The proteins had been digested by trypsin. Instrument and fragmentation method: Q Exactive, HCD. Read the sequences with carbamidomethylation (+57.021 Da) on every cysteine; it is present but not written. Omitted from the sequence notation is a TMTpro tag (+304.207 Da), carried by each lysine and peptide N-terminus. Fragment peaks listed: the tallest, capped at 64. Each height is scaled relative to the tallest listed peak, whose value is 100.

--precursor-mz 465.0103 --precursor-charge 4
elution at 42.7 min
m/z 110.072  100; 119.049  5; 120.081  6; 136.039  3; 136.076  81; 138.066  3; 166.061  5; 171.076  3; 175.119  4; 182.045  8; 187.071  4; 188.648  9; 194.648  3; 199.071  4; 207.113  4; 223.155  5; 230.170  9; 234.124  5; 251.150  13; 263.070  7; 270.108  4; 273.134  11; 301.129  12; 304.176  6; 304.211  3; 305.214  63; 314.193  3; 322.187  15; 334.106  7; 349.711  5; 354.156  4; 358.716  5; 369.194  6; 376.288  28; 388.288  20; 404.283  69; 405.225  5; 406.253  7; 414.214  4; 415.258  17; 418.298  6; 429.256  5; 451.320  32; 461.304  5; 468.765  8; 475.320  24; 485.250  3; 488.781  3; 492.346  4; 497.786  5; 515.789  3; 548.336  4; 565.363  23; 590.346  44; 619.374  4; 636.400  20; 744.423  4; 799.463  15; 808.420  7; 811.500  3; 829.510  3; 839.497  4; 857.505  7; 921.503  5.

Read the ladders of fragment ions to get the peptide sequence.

The neutral mass of the precursor (m/z 465.0103, 4+) is 1856.012 Da.

The y ions, taken from the C-terminus, build up from water plus a proton (19.018):
y1 451.320: +432.302 = K(+304.21)
y2 565.363: +114.043 = N
y3 636.400: +71.037 = A
y4 799.463: +163.063 = Y
The gap from the last y ion to the whole peptide (MH+) is 1057.56, which corresponds to an open gap

b ladder (N-terminus first), start = proton (1.007):
b1 404.283: +403.276 = V with the terminal +304.21
b2 475.320: +71.037 = A
b3 590.346: +115.026 = D
b5 808.420: +218.074 = a gap consistent with A + M(+15.99), or M + S
b6 921.503: +113.083 = L/I

Given the precursor mass, the b ion at 921.503 and the y ion at 799.463 break bonds that are 137.06 apart: H

These singly charged ions give only part of the sequence: VAD{218.074}LHYANK. Read L as L or I.

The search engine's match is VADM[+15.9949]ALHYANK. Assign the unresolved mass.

218.074: M[+15.9949]A, 218.073 by calculation
Total: 1856.011 Da calculated, 1856.012 Da from the precursor.

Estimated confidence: almost certain, 99%
Identified fragments: 451.320 is y1; 565.363 is y2; 636.400 is y3; 799.463 is y4; 468.765 is y5^2+; 485.250 is y10^3+; 404.283 is b1; 475.320 is b2; 590.346 is b3; 808.420 is b5; 921.503 is b6; 548.336 is y2-NH3; 619.374 is y3-NH3; 744.423 is b5-CH4SO; 857.505 is b6-CH4SO; 376.288 is a1; 187.071 is int. AD; 223.155 is int. LH-CO; 251.150 is int. LH; 263.070 is int. DM[+15.9949]; 273.134 is int. HY-CO; 301.129 is int. HY; 322.187 is int. ALH; 334.106 is int. ADM[+15.9949]; 414.214 is int. LHY; 110.072 is Imm-H; 136.076 is Imm-Y; 305.214 is intact tag